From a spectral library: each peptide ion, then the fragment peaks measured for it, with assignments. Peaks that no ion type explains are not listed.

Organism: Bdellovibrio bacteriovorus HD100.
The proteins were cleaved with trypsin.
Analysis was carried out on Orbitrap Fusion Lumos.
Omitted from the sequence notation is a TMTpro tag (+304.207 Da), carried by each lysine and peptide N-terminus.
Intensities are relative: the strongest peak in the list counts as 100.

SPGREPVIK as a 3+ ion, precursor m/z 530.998
305.215, int 31 "tag ion"
311.182, int 10 "int. PGR"
351.715, int 61 "b(4)(2+)"
364.252, int 11 "a(1)"
392.247, int 92 "b(1)"
407.723, int 24 "b(5)-17(2+)"
416.237, int 26 "b(5)(2+)"
451.321, int 100 "y(1)"
456.248, int 8 "b(6)-17(2+)"
546.319, int 14 "b(3)"
564.405, int 89 "y(2)"
570.839, int 23 "b(8)(2+)"
591.861, int 14 "y(8)-17(2+)"
600.377, int 29 "y(8)(2+)"
663.473, int 16 "y(3)"
685.397, int 27 "b(4)-17"
760.526, int 72 "y(4)"
814.440, int 71 "b(5)-17"
831.468, int 8 "b(5)"
889.565, int 11 "y(5)"
1010.555, int 11 "b(7)-17"
1027.593, int 13 "b(7)"
1112.679, int 11 "a(8)"
1140.672, int 12 "b(8)"
Conf.: 99%

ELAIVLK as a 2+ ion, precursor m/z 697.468
298.211, int 4 "int. LAI"
305.214, int 16 "tag ion"
397.279, int 3 "int. LAIV"
406.261, int 11 "a(1)"
434.256, int 64 "b(1)"
451.319, int 66 "y(1)"
519.344, int 8 "a(2)"
547.340, int 44 "b(2)"
564.403, int 58 "y(2)"
590.381, int 8 "a(3)"
618.377, int 96 "b(3)"
663.471, int 63 "y(3)"
688.463, int 5 "precursor-18(2+)"
703.467, int 11 "a(4)"
731.461, int 100 "b(4)"
776.555, int 30 "y(4)"
802.536, int 5 "a(5)"
830.529, int 87 "b(5)"
847.592, int 31 "y(5)"
943.612, int 42 "b(6)"
960.675, int 23 "y(6)"
Conf.: 95%